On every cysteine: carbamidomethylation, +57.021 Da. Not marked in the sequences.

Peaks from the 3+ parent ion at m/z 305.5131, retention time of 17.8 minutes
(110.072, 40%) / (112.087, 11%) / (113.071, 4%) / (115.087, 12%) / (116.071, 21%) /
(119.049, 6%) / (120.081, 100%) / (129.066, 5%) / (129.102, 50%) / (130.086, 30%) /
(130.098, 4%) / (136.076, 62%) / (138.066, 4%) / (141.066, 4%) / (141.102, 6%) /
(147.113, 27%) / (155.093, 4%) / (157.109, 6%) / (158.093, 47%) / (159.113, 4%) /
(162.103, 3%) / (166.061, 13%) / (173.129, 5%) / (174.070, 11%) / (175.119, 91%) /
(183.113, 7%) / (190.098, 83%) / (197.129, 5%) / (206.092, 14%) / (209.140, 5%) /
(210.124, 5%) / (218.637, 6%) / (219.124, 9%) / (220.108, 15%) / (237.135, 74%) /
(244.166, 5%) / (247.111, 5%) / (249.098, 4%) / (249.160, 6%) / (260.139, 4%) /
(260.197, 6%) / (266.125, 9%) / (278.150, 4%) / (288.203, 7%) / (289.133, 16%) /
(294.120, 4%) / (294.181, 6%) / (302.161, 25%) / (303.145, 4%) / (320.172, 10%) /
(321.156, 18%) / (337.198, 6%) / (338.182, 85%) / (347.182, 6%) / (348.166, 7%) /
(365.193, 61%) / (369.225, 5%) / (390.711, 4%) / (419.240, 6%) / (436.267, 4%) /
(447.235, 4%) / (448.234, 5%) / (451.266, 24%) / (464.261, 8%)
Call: VHQVLYR
Estimated probability: 98%
Also possible: nothing close
Calculated monoisotopic mass: 913.5134 Da
Cleavages seen: 5 of 6
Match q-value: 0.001
Protein match: Thiosulfate sulfurtransferase (Tst, P52196)
Position in protein: 2-8
Order not shown by the fragments: V1-H2
Peaks accounted for:
175.119: y1
338.182: y2
451.266: y3
237.135: b2
365.193: b3
464.261: b4
157.109: y1-18
158.093: y1-17
320.172: y2-18
321.156: y2-17
219.124: b2-18
347.182: b3-18
348.166: b3-17
447.235: b4-17
209.140: a2
337.198: a3
436.267: a4
266.125: int(HQ)
110.072: imm(H)
112.087: imm(R-17)
136.076: imm(Y)

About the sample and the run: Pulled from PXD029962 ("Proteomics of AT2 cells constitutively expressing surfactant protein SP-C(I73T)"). The specimen is from Mus musculus. Experimental condition: strain: C57BL/6J; material: isolated lung alveolar type 2 cells; genotype: Sftpc I73T knock-in (I73T/CreERT). The digestion used trypsin. For these measurements the instrument was Q Exactive HF and fragmentation was done by HCD.